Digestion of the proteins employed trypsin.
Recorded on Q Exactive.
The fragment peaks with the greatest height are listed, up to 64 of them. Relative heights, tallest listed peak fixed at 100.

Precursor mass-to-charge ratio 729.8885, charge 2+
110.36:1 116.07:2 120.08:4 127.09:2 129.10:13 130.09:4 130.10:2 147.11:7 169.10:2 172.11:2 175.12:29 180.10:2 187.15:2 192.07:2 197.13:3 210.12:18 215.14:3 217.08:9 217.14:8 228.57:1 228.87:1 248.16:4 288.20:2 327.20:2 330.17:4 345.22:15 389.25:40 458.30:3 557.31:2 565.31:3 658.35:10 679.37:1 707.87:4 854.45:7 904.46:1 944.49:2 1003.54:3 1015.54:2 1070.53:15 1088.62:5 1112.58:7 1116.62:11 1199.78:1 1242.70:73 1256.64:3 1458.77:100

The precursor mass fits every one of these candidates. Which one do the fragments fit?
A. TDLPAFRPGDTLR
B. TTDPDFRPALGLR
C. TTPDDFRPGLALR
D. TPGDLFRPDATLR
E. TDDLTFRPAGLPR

Option A, TDLPAFRPGDTLR.

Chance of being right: 99%
Labelled peaks: 120.08 [immonium F]; 169.10 [int. PA]; 175.12 [y1]; 187.15 [int. TL-CO]; 197.13 [int. TL-H2O]; 215.14 [int. TL]; 217.08 [b2]; 288.20 [y2]; 330.17 [b3]; 389.25 [y3]; 565.31 [y10++]; 658.35 [y6]; 944.49 [y8-NH3]; 1015.54 [y9-NH3]; 1070.53 [b10]; 1112.58 [y10-NH3]; 1242.70 [y11]; 1458.77 [parent]